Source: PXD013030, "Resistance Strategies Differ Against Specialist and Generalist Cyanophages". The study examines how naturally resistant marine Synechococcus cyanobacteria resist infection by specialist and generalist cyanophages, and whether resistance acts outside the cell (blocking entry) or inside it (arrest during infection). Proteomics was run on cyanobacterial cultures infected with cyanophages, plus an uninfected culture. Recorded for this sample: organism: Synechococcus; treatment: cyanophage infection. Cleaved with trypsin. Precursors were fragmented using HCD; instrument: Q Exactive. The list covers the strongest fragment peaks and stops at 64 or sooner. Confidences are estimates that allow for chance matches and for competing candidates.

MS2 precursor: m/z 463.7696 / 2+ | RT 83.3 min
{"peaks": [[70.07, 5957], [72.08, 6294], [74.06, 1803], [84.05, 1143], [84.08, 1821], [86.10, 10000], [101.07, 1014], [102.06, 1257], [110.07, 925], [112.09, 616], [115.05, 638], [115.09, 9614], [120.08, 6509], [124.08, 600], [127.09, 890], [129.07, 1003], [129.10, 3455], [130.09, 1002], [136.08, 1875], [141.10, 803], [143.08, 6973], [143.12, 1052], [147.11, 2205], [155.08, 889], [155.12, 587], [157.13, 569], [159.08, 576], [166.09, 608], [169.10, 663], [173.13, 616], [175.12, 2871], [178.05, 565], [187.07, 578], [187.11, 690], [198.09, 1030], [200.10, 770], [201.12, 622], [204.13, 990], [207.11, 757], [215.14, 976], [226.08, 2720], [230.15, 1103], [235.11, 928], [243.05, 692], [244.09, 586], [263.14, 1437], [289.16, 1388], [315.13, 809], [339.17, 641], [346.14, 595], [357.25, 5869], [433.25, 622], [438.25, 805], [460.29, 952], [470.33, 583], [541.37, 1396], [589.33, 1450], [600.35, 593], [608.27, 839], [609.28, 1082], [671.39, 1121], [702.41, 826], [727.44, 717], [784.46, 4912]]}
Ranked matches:
* AAGGEALPLK (99%)
Modifications: none; Chemical formula: C41H71N11O13; Theoretical neutral mass: 925.5233 Da; Matched intensity: 57%; Residues whose order the peaks leave open: G4-E5, P8-L9
Annotated peaks: y1 147.11; y3 357.25; y4 470.33; y5 541.37; y7 727.44; y8 784.46; b2 143.08; b3 200.10; y1-H2O 129.10; y1-NH3 130.09; a2 115.09; int(AG-CO) 101.07; int(GG) 115.05; int(AG) 129.07; int(GE-CO) 159.08; int(GE) 187.07; int(GGE-H2O) 226.08; int(GGE) 244.09; int(AGGE) 315.13; immonium P 70.07; immonium E-H2O 84.05; immonium K-NH3 84.08; immonium L/I 86.10; immonium E 102.06